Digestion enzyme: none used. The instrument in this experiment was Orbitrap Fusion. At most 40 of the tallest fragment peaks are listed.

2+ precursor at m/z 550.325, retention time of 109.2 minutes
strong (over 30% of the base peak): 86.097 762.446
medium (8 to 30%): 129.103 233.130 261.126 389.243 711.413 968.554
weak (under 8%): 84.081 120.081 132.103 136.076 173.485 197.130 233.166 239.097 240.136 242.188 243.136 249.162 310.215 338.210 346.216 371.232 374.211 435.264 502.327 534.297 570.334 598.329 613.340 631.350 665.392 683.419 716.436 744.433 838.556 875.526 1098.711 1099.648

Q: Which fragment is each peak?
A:
m/z 84.081: immonium K-17
m/z 86.097: immonium L/I
m/z 132.103: y1
m/z 136.076: immonium Y
m/z 197.130: a2
m/z 233.130: int PY-28
m/z 242.188: int IK
m/z 243.136: y2-18
m/z 261.126: int PY
m/z 310.215: a3
m/z 338.210: b3
m/z 371.232: y3-18
m/z 374.211: int LPY
m/z 389.243: y3
m/z 435.264: b4
m/z 502.327: y4
m/z 534.297: int YIKE
m/z 570.334: a5
m/z 598.329: b5
m/z 631.350: int PYIKE
m/z 665.392: y5
m/z 683.419: a6
m/z 711.413: b6
m/z 744.433: y6-18
m/z 762.446: y6
m/z 875.526: y7
m/z 968.554: b8
m/z 1099.648: precursor

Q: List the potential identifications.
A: [-17.0265]-QILPYIKEL
Match confidence: near certain

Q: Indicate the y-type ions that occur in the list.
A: y1, y3, y4, y5, y6 and y7.

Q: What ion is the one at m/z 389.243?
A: Ion: y3. m/z: 389.243. Corresponds to the last 3 residues (KEL), charge 1+.